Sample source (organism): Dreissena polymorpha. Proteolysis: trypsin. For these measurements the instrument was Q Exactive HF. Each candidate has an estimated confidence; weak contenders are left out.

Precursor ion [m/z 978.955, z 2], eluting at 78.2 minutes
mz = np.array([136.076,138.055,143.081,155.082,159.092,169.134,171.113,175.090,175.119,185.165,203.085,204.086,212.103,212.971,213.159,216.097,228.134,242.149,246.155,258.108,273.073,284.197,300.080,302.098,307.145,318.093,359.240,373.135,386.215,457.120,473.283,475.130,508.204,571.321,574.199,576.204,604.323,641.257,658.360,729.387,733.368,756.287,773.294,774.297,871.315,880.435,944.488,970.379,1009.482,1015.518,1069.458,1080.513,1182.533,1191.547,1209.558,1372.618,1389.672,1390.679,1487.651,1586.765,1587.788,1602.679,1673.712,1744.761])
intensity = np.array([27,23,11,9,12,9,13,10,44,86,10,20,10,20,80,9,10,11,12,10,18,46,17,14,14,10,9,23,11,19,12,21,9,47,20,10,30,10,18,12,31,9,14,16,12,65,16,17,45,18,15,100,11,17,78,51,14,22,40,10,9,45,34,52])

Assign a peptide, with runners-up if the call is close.
IVAADDYEAEFEMNLAR
Probability correct: 99%

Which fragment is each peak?
1080.513 (y9); 185.165 (a2); 213.159 (b2); 1209.558 (y10); 880.435 (y7); 1744.761 (y15); 1372.618 (y11); 284.197 (b3); 1009.482 (y8); 1602.679 (y13); 175.119 (y1); 1487.651 (y12); 1673.712 (y14); 733.368 (y6); 604.323 (y5); 136.076 (imm. Y); 373.135 (internal-AADD); 1191.547 (y10-18); 302.098 (internal-ADD); 171.113 (internal-VA); 473.283 (y4); 246.155 (y2); 242.149 (internal-VAA); 143.081 (internal-AA); 258.108 (internal-AAD); 228.134 (internal-NL); 359.240 (y3)

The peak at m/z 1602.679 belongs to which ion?
The ion observed at m/z 1602.679 is y13. It represents the last 13 residues (DDYEAEFEMNLAR), charge 1+.

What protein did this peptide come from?
galactosylceramidase (DPMN_165280, A0A9D4IUG5), residues 199 to 215; the same sequence is also encoded elsewhere (other genes: 1).

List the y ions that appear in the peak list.
y1, y2, y3, y4, y5, y6, y7, y8, y9, y10, y11, y12, y13, y14 and y15.